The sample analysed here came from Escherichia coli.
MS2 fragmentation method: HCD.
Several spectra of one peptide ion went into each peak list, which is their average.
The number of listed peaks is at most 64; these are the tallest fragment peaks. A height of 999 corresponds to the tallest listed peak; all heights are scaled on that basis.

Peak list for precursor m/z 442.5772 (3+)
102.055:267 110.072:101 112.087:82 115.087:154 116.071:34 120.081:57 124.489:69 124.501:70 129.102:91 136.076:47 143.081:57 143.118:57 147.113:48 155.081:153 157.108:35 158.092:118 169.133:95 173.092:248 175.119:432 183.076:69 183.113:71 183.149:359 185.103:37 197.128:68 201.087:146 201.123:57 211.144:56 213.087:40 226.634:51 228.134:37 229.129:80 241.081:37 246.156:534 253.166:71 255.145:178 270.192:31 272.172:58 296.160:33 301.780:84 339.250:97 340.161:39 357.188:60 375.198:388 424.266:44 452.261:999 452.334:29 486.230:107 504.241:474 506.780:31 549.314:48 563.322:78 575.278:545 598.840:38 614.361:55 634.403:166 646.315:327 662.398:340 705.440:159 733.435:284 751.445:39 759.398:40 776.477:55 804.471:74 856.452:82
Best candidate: EALRPLAAEEAR
Estimated confidence: confident
Molecular formula: C56H96N18O19; Explained intensity: 75%; Bond coverage: 11 of 11; From protein: USG-1 protein (usg, P08390); Protein positions: 251-262
Peak labels:
452.261,b4-H2O
575.278,y5
246.156,y2
504.241,y4
175.119,y1
375.198,y3
183.149,PL-CO internal
662.398,b6-H2O
646.315,y6
733.435,b7-H2O
102.055,a1
173.092,a2
115.087,AA-CO internal
201.087,b2
158.092,y1-NH3
486.230,y4-H2O
112.087,immonium R-NH3
856.452,y8
229.129,y2-NH3
563.322,y10++
804.471,b8-H2O
183.076,b2-H2O
357.188,y3-H2O
143.081,AA internal
211.144,PL internal
226.634,b4-H2O++
549.314,b5-H2O
759.398,y7
751.445,b7
598.840,y11++
157.108,y1-H2O
296.160,b3-H2O
506.780,y9++
270.192,LR internal